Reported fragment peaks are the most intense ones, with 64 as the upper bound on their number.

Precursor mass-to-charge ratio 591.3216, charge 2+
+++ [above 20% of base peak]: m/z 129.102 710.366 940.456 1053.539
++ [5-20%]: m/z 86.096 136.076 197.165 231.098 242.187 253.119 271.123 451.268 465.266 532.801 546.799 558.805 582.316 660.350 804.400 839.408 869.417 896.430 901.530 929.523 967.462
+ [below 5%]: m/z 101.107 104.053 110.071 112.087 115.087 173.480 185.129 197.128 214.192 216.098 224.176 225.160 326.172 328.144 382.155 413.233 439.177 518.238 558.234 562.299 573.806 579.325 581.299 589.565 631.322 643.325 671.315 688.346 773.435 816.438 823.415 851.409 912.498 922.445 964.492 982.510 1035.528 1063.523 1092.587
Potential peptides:
- KLTEMRGIYA	99%
Mods: none | Chemical formula: C52H88N14O15S | Error: +1.0 ppm | Share of listed intensity explained: 60% | Bonds covered: 8 of 9 | Measured neutral mass: 1180.629 Da
Labelled peaks:
253.119  y(2) +YA
579.325  y(5) +RGI
710.366  y(6) +M
839.408  y(7) +E
940.456  y(8) +T
1053.539  y(9) +L
242.187  b(2) +KL
816.438  b(7)
929.523  b(8) +I
465.266  b(8)^2+
1092.587  b(9) +Y
546.799  b(9)^2+
562.299  y(5)-NH3
922.445  y(8)-H2O
1035.528  y(9)-H2O
224.176  b(2)-H2O
225.160  b(2)-NH3
912.498  b(8)-NH3
101.107  a(1)
214.192  a(2)
901.530  a(8)
582.316  precursor-H2O^2+
231.098  internal TE
518.238  internal TEMR
86.096  immonium L/I
104.053  immonium M
112.087  immonium R-NH3
136.076  immonium Y

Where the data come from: The material is from Homo sapiens. The sample: run type: fraction series; strain: SK-N-MC expressing HLA-A*02:01; material: cells; health: Ewing sarcoma; treatment: interferon gamma; dose: 100 IU/mL; time: 24 h; extract: HLA class I peptides (bb7.2 immunoprecipitation); fraction: 8. Digestion: none; peptides measured without protease treatment. Fragment spectra were generated by HCD and measured on Orbitrap Fusion.